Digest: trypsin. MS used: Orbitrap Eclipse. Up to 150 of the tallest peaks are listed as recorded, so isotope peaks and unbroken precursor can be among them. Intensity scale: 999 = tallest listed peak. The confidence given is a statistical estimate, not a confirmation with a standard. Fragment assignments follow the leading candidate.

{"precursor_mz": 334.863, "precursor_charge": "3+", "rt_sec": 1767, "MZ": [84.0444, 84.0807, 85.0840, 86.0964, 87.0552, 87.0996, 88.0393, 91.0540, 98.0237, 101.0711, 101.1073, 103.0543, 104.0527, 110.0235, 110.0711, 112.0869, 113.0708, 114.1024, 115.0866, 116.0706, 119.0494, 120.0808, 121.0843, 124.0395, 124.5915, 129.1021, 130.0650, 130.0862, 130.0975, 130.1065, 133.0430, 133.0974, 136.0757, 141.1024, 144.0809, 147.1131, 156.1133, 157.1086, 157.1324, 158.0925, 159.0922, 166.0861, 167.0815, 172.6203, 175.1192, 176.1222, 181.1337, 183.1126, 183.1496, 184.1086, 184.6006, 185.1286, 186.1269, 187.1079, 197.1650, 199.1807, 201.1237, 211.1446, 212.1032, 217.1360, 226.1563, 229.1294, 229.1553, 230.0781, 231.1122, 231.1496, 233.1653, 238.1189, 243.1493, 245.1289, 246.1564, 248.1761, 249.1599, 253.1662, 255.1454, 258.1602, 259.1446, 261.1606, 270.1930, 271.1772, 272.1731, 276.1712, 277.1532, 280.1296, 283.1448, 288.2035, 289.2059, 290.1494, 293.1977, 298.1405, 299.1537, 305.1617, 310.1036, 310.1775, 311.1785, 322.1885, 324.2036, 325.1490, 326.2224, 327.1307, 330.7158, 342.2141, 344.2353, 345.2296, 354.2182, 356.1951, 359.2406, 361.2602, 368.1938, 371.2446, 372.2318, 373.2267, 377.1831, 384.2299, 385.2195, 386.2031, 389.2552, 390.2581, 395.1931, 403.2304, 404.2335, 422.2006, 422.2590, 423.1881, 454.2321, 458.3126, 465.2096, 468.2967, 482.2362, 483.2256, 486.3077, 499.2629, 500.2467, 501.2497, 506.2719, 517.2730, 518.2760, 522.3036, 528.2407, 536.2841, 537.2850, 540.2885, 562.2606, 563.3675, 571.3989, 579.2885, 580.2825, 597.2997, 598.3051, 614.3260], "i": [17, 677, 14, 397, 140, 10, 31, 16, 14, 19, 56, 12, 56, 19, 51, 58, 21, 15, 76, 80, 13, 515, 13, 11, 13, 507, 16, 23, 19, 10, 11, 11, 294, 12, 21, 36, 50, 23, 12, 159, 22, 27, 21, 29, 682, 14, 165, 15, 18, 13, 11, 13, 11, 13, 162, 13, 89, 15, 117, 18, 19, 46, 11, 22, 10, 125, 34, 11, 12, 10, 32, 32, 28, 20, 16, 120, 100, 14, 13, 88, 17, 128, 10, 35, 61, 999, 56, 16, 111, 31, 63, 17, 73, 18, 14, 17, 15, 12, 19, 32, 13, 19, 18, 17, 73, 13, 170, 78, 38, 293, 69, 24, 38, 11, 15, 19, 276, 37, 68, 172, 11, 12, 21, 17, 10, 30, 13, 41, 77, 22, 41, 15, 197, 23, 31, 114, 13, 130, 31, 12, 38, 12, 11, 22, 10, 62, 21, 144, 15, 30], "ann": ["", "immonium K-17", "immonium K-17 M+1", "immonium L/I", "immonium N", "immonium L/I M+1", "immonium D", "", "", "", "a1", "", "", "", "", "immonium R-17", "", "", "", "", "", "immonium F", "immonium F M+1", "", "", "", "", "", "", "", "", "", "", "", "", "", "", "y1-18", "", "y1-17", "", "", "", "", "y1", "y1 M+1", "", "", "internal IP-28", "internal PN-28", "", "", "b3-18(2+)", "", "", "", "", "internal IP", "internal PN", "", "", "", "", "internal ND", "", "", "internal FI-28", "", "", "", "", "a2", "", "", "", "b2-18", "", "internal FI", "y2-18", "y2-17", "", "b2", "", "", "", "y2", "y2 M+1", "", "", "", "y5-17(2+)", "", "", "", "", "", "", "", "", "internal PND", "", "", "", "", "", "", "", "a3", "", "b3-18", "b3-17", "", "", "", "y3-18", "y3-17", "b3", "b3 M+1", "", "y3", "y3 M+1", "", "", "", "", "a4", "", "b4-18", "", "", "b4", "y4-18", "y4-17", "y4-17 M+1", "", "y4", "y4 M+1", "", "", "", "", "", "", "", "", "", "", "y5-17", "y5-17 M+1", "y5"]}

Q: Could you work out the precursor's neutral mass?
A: Using (m/z − 1.00728) × 3, the mass is 1001.567 Da.

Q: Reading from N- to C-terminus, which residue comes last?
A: R = arginine.

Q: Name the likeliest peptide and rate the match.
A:
- KFIPNDLR	0.99

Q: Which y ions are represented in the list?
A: y1, y2, y3, y4 and y5.

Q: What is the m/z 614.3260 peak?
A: The m/z 614.3260 peak is y5, meaning the last 5 residues (PNDLR), charge 1+.

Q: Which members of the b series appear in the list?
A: b2, b3 and b4.

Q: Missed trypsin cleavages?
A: It contains 1, located after K1.